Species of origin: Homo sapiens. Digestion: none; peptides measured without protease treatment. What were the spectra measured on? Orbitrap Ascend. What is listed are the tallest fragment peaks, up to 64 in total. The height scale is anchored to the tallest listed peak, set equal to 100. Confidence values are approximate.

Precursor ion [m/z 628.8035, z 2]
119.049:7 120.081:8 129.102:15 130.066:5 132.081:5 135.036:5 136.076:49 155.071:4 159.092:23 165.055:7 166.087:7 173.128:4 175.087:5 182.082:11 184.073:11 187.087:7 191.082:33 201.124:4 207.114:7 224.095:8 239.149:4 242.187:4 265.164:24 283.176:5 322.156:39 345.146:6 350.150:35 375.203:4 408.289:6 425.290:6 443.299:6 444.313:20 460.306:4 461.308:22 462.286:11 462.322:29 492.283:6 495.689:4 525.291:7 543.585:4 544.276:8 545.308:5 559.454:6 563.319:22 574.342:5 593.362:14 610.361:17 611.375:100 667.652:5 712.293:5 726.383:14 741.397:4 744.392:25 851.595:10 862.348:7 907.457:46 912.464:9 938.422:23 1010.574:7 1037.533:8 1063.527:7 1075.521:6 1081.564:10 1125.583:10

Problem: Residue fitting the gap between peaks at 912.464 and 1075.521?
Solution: For a gap of 163.057, the match is tyrosine (Y), with residue mass 163.063.

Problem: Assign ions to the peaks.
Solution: {"182.082": "y1+", "345.146": "y2+", "544.276": "y4+", "744.392": "y6+", "907.457": "y7+", "350.150": "b2+", "912.464": "b7+", "1075.521": "b8+", "726.383": "y6-H2O+", "322.156": "a2+", "492.283": "int(YSLK)", "136.076": "immonium Y", "159.092": "immonium W"}

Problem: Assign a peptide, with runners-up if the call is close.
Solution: YWYSLKAYY
Reliability: 0.99
Alternative assignments: none close

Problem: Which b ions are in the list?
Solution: b2, b7 and b8.

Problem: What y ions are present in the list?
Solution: y1, y2, y4, y6 and y7.

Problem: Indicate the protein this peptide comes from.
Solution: ATP-binding cassette sub-family G member 1 (ABCG1, P45844), residues 491 to 499; number of other genes with the same peptide: 1.

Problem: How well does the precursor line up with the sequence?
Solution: That is an error of +0.9 ppm, since the calculated m/z is 628.8030.